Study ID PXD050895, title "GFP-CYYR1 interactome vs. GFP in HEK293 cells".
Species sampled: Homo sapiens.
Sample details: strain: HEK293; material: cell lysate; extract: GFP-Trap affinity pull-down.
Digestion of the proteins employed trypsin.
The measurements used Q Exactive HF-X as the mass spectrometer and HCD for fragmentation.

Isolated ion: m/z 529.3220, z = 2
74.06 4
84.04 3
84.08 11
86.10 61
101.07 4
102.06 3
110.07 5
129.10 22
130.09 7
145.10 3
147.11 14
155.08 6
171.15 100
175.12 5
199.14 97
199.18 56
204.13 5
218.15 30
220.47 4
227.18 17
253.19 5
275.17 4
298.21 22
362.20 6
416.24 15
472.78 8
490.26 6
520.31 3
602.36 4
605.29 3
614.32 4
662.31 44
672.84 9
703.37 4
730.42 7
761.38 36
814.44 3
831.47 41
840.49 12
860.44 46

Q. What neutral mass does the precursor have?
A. By the relation M = (m/z − 1.00728) × 2, M is 1056.629 Da.

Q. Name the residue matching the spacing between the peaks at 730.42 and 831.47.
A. The two peaks differ by 101.05; this matches threonine (T), residue mass 101.05.

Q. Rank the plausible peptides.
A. LITQLRDAK - 0.99

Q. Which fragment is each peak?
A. 74.06 is imm T | 84.04 is imm Q-NH3 | 84.08 is imm K-NH3 | 86.10 is imm L/I | 101.07 is imm Q | 129.10 is y1-H2O | 130.09 is y1-NH3 | 147.11 is y1 | 199.18 is a2 | 218.15 is y2 | 227.18 is b2 | 416.24 is y7++ | 472.78 is y8++ | 520.31 is prec-H2O++ | 602.36 is y5 | 730.42 is y6 | 814.44 is y7-NH3 | 831.47 is y7 | 840.49 is b7
Apparently also in the isolation window: VVVVGDQSAGK (2+), giving 199.14 is b2 | 204.13 is y2 | 275.17 is y3 | 298.21 is b3 | 362.20 is y4 | 490.26 is y5 | 605.29 is y6 | 662.31 is y7 | 761.38 is y8 | 860.44 is y9